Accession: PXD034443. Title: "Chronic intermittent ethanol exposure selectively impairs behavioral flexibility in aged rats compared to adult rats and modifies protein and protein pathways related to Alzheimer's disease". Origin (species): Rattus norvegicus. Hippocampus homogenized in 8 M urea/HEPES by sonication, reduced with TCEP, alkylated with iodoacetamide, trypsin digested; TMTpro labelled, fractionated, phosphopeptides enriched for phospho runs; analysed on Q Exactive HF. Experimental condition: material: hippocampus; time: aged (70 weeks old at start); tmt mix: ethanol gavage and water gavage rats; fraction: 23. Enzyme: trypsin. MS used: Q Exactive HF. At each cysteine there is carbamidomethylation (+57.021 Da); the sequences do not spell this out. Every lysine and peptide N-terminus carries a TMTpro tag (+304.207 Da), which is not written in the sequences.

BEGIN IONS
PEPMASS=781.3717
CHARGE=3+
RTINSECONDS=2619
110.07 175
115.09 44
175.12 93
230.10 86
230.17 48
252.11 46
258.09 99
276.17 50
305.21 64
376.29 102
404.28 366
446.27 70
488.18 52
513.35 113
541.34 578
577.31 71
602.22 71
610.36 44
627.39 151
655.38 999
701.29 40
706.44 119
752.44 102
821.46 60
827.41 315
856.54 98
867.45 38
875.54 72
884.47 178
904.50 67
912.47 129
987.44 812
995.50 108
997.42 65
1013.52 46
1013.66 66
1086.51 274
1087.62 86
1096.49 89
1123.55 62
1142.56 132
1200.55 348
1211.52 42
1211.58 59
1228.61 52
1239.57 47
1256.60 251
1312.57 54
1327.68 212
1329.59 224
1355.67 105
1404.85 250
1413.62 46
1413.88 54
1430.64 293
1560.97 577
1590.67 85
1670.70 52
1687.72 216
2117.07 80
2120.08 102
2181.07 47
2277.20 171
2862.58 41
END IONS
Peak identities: 175.12: y1+; 276.17: y2+; 446.27: y4+; 577.31: y5+; 827.41: y7+; 987.44: y8+; 1086.51: y9+; 1200.55: y10+; 1329.59: y11+; 1430.64: y12+; 1590.67: y13+; 1687.72: y14+; 404.28: b1+; 541.34: b2+; 655.38: b3+; 752.44: b4+; 912.47: b5+; 1013.52: b6+; 1142.56: b7+; 1256.60: b8+; 1355.67: b9+; 1312.57: y11-NH3+; 1413.62: y12-NH3+; 1670.70: y14-NH3+; 995.50: b6-H2O+; 1239.57: b8-NH3+; 376.29: a1+; 513.35: a2+; 627.39: a3+; 884.47: a5+; 1228.61: a8+; 1327.68: a9+; 230.10: internal-PC-CO; 252.11: internal-HN; 258.09: internal-PC; 488.18: internal-PCTE; 602.22: internal-PCTEN; 701.29: internal-PCTENV; 110.07: immonium H; 305.21: cleaved tag
Possible identities:
- VHNPCTENVCYSMAVTR, confident
Theoretical neutral mass: 2341.0938 Da
Share of listed intensity explained: 75%
Bonds covered: 14 of 16
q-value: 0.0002
Observed mass: 2341.093 Da
Order taken from the database: Y11-S12, A14-V15